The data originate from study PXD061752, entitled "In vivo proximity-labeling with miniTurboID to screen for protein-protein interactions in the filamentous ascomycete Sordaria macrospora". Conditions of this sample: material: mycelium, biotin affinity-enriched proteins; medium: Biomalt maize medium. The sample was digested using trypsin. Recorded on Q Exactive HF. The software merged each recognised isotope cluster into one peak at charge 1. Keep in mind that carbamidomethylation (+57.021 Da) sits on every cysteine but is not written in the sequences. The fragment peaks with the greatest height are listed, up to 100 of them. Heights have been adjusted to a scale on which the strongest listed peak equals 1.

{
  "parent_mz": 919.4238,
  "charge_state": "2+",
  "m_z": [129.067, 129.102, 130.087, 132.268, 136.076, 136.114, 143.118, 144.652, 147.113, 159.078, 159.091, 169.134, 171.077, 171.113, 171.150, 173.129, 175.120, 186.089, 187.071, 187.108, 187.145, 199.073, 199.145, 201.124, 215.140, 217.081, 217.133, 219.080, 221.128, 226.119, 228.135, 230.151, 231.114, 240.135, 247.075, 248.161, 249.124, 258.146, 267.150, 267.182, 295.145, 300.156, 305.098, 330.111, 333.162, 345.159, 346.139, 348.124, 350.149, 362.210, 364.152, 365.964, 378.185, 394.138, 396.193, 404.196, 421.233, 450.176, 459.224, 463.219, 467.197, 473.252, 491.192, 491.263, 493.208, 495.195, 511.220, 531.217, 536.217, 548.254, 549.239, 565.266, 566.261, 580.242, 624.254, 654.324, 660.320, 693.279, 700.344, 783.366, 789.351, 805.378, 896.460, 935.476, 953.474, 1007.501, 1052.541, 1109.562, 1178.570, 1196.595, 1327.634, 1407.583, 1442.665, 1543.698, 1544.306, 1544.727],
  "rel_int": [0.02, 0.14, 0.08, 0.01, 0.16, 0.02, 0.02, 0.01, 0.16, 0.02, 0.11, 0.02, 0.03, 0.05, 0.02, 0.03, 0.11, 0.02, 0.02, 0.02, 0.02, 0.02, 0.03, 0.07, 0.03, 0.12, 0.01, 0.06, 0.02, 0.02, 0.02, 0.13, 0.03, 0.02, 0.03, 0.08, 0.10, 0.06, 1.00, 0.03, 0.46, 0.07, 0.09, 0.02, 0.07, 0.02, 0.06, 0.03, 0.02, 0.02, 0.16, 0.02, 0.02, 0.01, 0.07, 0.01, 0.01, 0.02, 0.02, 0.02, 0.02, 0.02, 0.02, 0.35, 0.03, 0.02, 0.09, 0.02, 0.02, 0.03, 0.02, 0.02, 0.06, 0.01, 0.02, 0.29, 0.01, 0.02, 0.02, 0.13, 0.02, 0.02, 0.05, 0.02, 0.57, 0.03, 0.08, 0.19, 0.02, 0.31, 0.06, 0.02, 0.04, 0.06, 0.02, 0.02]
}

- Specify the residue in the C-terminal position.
  K = lysine.

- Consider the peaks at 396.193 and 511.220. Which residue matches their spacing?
  gap=115.027; residue=aspartate (D); residue mass=115.027

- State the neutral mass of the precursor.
  1836.833 Da, found by subtracting 1.00728 from the m/z and multiplying the difference by 2.

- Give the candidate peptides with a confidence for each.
  1) FFTDMSGVGLEYWGTK, secure

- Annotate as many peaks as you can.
  a2 267.15, y8 953.47, b2 295.15, y4 491.26, y11 1196.60, y5 654.32, y10 1109.56, y1 147.11, internal FTD 364.15, imm Y 136.08, y1-H2O 129.10, y6 783.37, y2-H2O 230.15, internal TD 217.08, imm W 159.09, internal FT 249.12, b4 511.22, y1-NH3 130.09, y2 248.16, y9 1052.54, internal GLE 300.16, b3 396.19, y14 1543.70, internal MS 219.08, internal FTD-H2O 346.14, y12 1327.63, internal GL 171.11, y7 896.46, y13 1442.67, b4-H2O 493.21, internal FT-H2O 231.11, internal TDM 348.12, internal DM 247.08, internal GL-CO 143.12, internal WGT 345.16, b3-H2O 378.19, internal YW 350.15, internal GT 159.08, internal GLEY 463.22, internal TDM-H2O 330.11, internal FTDM 495.20, y4-H2O 473.25, internal TD-H2O 199.07, internal EYWG 536.22, b5-H2O 624.25, internal FT-CO 221.13

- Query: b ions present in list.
  b2, b3 and b4.

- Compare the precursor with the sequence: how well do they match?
  m/z (calc) = 919.4269; error = -3.4 ppm.

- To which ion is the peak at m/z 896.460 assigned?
  m/z 896.460 is labelled y7, which refers to the last 7 residues (LEYWGTK), charge 1+.